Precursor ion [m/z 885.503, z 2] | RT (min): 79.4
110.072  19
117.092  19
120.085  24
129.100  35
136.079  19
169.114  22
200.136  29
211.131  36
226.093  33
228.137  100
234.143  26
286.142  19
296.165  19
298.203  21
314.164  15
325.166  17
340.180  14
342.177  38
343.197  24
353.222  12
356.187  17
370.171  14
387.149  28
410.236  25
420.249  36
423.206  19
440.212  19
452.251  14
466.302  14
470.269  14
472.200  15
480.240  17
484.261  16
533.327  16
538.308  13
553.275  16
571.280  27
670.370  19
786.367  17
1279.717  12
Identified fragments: y2 = 234.143; y4 = 420.249; y5 = 533.327; b2 = 228.137; b3 = 342.177; a2 = 200.136; LDG internal = 286.142; DGVD internal = 387.149
Leading candidate: VQNLLALDGVDVISVSK [90%]
Calculated mass: 1768.9935 Da | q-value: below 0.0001 | Residues whose order the peaks leave open: V1-Q2, L4-V12, S14-V15, S16-K17

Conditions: Species sampled: Corynebacterium glutamicum ATCC 13032. Conditions of this sample: strain: ATCC 13032; genotype: wild type; material: cells; medium: glucose minimal medium; time: late exponential phase; treatment: regular iron; dose: 36 µM iron. Proteins were cut into peptides with trypsin. Spectra were acquired on TripleTOF 6600.